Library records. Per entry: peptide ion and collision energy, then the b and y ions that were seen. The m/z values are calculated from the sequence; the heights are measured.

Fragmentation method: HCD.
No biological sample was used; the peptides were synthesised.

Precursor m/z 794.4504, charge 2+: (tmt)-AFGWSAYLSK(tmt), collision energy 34
301.207	100	b1
376.276	57	y1
448.276	54	b2
463.308	75	y2
505.297	55	b3
576.392	50	y3
691.377	44	b4
739.455	49	y4
778.409	50	b5
810.492	51	y5
849.446	48	b6
897.524	73	y6
1012.509	57	b7
1083.604	23	y7
1125.593	35	b8
1140.625	51	y8
1212.625	17	b9
1287.693	45	y9

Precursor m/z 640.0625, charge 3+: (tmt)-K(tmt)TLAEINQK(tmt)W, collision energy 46
205.097	3	y1
294.218	20	b1(2+)
344.742	57	b2(2+)
401.284	71	b3(2+)
436.802	65	b4(2+)
501.323	100	b5(2+)
557.865	10	b6(2+)
562.355	41	y2
587.428	36	b1
614.887	14	b7(2+)
678.916	4	b8(2+)
688.476	30	b2
690.414	13	y3
801.560	24	b3
804.457	22	y4
872.597	27	b4
917.541	7	y5
1001.640	35	b5
1046.583	4	y6
1114.724	3	b6
1117.620	4	y7
1228.767	7	b7
1356.825	4	b8

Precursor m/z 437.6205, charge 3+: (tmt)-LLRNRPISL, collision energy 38
132.102	100	y1
219.134	95	y2
306.723	70	b3(2+)
343.254	100	b1
363.745	30	b4(2+)
428.262	15	y7(2+)
429.271	15	y4
441.795	25	b5(2+)
456.338	45	b2
484.804	20	y8(2+)
490.322	50	b6(2+)
546.864	10	b7(2+)
585.372	10	y5
699.415	25	y6
726.482	10	b4

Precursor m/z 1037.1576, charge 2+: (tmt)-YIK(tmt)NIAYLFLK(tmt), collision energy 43
376.276	88	y1
393.234	100	b1
489.360	36	y2
506.318	35	b2
545.855	20	b5(2+)
581.373	51	b6(2+)
636.428	39	y3
662.905	36	b7(2+)
719.447	8	b8(2+)
749.512	20	y4
863.576	40	b3
912.576	15	y5
977.618	73	b4
983.613	17	y6
1090.703	32	b5
1096.697	6	y7
1161.740	31	b6
1324.803	20	b7
1437.887	9	b8

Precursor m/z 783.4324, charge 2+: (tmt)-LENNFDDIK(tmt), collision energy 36
343.254	33	b1
376.276	52	y1
472.297	38	b2
489.360	100	y2
586.340	15	b3
604.387	52	y3
700.383	19	b4
719.414	16	y4
847.451	10	b5
866.482	12	y5
962.478	43	b6
980.525	13	y6
1077.505	91	b7
1094.568	17	y7
1190.589	17	b8
1223.611	21	y8

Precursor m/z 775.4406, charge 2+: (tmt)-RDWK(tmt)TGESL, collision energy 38
132.102	4	y1
219.134	5	y2
386.271	45	b1
501.298	79	b2
522.821	24	b4(2+)
573.345	10	b5(2+)
601.856	13	b6(2+)
666.377	100	b7(2+)
687.378	19	b3
709.893	41	b8(2+)
863.504	13	y6
1049.583	45	y7
1164.610	23	y8

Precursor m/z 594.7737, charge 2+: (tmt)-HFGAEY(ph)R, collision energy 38
175.119	50	y1
321.682	9	b4(2+)
367.229	80	b1
386.203	18	b5(2+)
418.149	100	y2
507.718	9	b6(2+)
514.298	25	b2
547.191	3	y3
571.319	19	b3
618.228	9	y4
642.356	28	b4
675.250	45	y5
771.399	42	b5
822.318	60	y6

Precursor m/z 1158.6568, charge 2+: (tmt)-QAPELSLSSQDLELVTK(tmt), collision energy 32
358.229	89	b1
376.276	44	y1
429.266	100	b2
477.323	67	y2
526.319	4	b3
576.392	33	y3
655.361	31	b4
689.476	31	y4
768.445	30	b5
818.518	17	y5
855.477	24	b6
931.603	30	y6
944.527	4	y15(2+)
968.561	22	b7
1046.630	15	y7
1055.593	17	b8
1142.625	7	b9
1174.688	7	y8
1261.720	15	y9
1270.684	7	b10
1348.752	26	y10
1385.711	24	b11
1461.836	11	y11
1498.795	6	b12
1548.868	19	y12
1627.838	11	b13
1661.952	6	y13
1740.922	7	b14
1839.990	7	b15
1888.048	19	y15
1959.085	7	y16

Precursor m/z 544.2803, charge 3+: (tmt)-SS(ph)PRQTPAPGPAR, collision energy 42
175.119	74	y1
246.156	2	y2
249.145	8	y5(2+)
317.202	27	b1
333.190	3	y7(2+)
343.209	8	y3
400.230	11	y4
433.210	4	b5(2+)
483.734	3	b6(2+)
484.201	12	b2
497.283	73	y5
568.320	12	y6
574.320	100	y11(2+)
644.816	3	b10(2+)
665.373	75	y7
766.421	16	y8
894.479	18	y9

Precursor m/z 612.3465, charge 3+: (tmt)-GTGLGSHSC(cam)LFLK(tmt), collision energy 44
287.192	12	b1
376.276	100	y1
388.239	11	b2
420.232	36	b7(2+)
445.261	34	b3
463.748	30	b8(2+)
489.360	61	y2
543.764	14	b9(2+)
558.345	32	b4
600.306	2	b10(2+)
615.366	69	b5
636.428	48	y3
702.398	91	b6
749.512	15	y4
839.457	4	b7
909.543	7	y5
926.489	1	b8
996.575	9	y6

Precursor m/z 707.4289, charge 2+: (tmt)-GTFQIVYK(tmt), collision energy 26
287.192	23	b1
376.276	72	y1
388.239	35	b2
535.308	38	b3
539.339	100	y2
638.407	85	y3
663.366	89	b4
751.492	50	y4
776.450	86	b5
875.519	95	b6
879.550	33	y5
1026.619	35	y6
1038.582	45	b7
1127.666	15	y7

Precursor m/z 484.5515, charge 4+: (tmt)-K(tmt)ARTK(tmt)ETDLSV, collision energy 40
118.086	11	y1
205.118	12	y2
467.976	3	b6(3+)
501.659	2	b7(3+)
540.001	100	b8(3+)
577.696	7	b9(3+)
606.707	5	b10(3+)
809.498	2	b8(2+)